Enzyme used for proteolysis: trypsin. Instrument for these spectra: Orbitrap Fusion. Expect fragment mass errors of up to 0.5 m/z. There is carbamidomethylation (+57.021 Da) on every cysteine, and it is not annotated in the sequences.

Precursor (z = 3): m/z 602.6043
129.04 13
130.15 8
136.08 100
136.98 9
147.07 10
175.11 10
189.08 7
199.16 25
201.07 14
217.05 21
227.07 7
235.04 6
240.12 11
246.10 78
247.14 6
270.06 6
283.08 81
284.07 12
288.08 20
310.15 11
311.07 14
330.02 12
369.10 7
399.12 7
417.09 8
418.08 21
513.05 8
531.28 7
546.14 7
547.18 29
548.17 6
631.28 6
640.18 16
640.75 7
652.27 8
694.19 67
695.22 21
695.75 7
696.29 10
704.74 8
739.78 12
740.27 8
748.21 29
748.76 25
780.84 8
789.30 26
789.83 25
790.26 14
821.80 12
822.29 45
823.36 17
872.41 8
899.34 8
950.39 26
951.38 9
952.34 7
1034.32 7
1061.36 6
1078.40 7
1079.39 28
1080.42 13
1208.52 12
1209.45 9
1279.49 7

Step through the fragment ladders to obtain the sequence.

The precursor at m/z 602.6043 with charge 3+ has a neutral mass of 1804.791 Da.

For the y series, read from the C-terminus and start from water plus a proton (19.018):
y1 175.11: +156.09 = R
y2 246.10: +70.99 = A
y4 418.08: +171.98 = a mass that would fit A + T, or D + G
y5 547.18: +129.10 = E
y6 694.19: +147.01 = F
y7 822.29: +128.10 = K/Q
y8 950.39: +128.10 = K/Q
y9 1079.39: +129.00 = E
y10 1208.52: +129.13 = E
y11 1279.49: +70.97 = A
Spacing between the final y ion and MH+: 526.31 = unidentified residues

Result: [526.31 Da]AEE(K/Q)(K/Q)FE[171.98 Da]AR, incomplete where a mass is shown.

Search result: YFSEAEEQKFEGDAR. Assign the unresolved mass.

YFSE weighs 526.206, for the gap of 526.31.
GD weighs 172.048, for the gap of 171.98.
Whole peptide: calculated 1804.790 Da, measured 1804.791.

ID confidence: secure
Matched peaks:
175.11 y1
246.10 y2
418.08 y4
547.18 y5
694.19 y6
822.29 y7
950.39 y8
1079.39 y9
1208.52 y10
1279.49 y11
640.18 y11++
704.74 y12++
748.21 y13++
821.80 y14++
311.07 b2
780.84 b13++
1061.36 y9-H2O
531.28 y9-H2O++
631.28 y11-H2O++
695.75 y12-H2O++
283.08 a2
739.78 y13-NH3++ or y13-H2O++
136.08 immonium Y
548.17 y5 M+1
695.22 y6 M+1
823.36 y7 M+1
951.38 y8 M+1
1080.42 y9 M+1
1209.45 y10 M+1